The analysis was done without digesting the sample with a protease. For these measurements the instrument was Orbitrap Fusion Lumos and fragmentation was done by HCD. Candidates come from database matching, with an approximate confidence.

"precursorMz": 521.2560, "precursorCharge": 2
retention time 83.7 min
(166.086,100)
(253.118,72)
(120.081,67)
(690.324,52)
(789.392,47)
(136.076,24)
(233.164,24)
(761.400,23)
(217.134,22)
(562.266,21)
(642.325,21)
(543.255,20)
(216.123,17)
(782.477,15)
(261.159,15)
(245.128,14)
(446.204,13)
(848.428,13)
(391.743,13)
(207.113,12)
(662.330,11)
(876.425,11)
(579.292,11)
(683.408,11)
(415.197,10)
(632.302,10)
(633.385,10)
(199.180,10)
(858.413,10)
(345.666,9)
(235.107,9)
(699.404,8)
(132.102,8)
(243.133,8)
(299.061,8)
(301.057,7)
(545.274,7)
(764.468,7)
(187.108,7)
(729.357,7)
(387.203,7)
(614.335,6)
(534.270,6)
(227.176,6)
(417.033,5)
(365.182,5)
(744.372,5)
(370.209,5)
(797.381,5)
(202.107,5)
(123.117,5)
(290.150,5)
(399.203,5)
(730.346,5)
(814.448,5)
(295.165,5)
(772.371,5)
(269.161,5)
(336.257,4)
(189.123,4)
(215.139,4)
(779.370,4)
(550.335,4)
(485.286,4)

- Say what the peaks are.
  120.081 is imm(F), 136.076 is imm(Y), 166.086 is y1, 187.108 is int. VS, 217.134 is a2, 235.107 is y2-18, 245.128 is b2, 253.118 is y2, 399.203 is b4, 415.197 is int. PPGY, 446.204 is int. PGYQ, 534.270 is a5, 543.255 is int. PPGYQ, 545.274 is int. PGYQV, 562.266 is b5, 632.302 is int. PGYQVS, 642.325 is int. PPGYQV, 662.330 is a6, 690.324 is b6, 761.400 is a7, 772.371 is b7-17, 779.370 is y7-18, 789.392 is b7, 797.381 is y7, 848.428 is a8, 858.413 is b8-18, 876.425 is b8

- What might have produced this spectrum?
  FPPGYQVSF
Estimated probability: 0.98

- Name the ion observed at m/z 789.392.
  Ion: b7. m/z: 789.392. Corresponds to the first 7 residues (FPPGYQV), charge 1+.

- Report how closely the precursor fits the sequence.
  m/z (calc) = 521.2556; error = +0.7 ppm.